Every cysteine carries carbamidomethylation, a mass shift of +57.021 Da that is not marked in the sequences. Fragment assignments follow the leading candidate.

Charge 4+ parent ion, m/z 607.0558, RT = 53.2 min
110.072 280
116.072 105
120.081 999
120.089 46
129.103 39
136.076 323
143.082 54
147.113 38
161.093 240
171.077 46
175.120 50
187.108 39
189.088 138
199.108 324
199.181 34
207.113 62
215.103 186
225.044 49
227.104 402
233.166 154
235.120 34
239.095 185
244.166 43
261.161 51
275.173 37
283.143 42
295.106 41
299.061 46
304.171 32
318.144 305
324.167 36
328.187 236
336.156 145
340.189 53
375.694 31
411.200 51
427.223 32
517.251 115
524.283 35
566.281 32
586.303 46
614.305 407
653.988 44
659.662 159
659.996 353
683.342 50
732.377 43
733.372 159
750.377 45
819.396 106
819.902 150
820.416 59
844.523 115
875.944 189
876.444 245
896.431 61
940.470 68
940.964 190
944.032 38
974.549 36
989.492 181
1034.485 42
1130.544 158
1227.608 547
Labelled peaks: [(110.072, "H immonium"), (120.081, "F immonium"), (136.076, "Y immonium"), (161.093, "a2"), (171.077, "b2-H2O"), (175.120, "y1"), (187.108, "int(SV)"), (189.088, "b2"), (199.108, "int(PE-CO)"), (227.104, "int(PE)"), (233.166, "int(FL-CO)"), (235.120, "int(HP)"), (261.161, "int(FL)"), (318.144, "b3-H2O"), (324.167, "int(SVH)"), (336.156, "b3"), (340.189, "int(LPE)"), (411.200, "int(SSVH)"), (427.223, "int(PELS)"), (517.251, "y7++"), (586.303, "y4"), (614.305, "y9++"), (659.662, "y16+++"), (659.996, "y16+++ isotope"), (732.377, "y11++"), (733.372, "y5"), (819.396, "y13++"), (819.902, "y13++ isotope"), (875.944, "y14++"), (876.444, "y14++ isotope"), (896.431, "y6"), (940.470, "y15++"), (1130.544, "y8"), (1227.608, "y9")]
Top candidate: TSFLPELSSVHPPHYFFTYR
Confidence in the match: firm
Modified residues: none
Backbone bonds with an ion: 14 of 19
Organism: Homo sapiens
Precursor neutral mass: 2424.194 Da
Stretches of unproven order: T1-S2, V10-H11, F17-Y19

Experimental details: The material is from Homo sapiens. Fragmentation | HCD.